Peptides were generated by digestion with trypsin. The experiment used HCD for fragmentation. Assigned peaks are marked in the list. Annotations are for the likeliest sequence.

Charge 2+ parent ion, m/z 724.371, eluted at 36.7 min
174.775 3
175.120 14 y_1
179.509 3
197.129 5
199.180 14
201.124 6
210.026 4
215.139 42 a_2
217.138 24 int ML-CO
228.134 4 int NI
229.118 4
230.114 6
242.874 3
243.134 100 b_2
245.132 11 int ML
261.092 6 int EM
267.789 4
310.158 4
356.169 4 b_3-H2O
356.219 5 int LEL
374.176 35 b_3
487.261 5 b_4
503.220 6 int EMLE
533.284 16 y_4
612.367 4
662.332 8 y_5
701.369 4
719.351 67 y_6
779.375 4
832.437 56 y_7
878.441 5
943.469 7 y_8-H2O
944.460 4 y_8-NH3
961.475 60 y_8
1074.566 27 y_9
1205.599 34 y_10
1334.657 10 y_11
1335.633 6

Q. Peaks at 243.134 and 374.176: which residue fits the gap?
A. The difference is 131.042, which corresponds to methionine (M), residue mass 131.040.

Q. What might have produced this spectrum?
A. IEMLELGEMNIR
Posterior probability: 0.99
Next best: nothing close

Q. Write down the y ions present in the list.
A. y1, y4, y5, y6, y7, y8, y9, y10 and y11.

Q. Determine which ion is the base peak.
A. For m/z 243.134, the assignment is b_2: the first 2 residues (IE), charge 1+.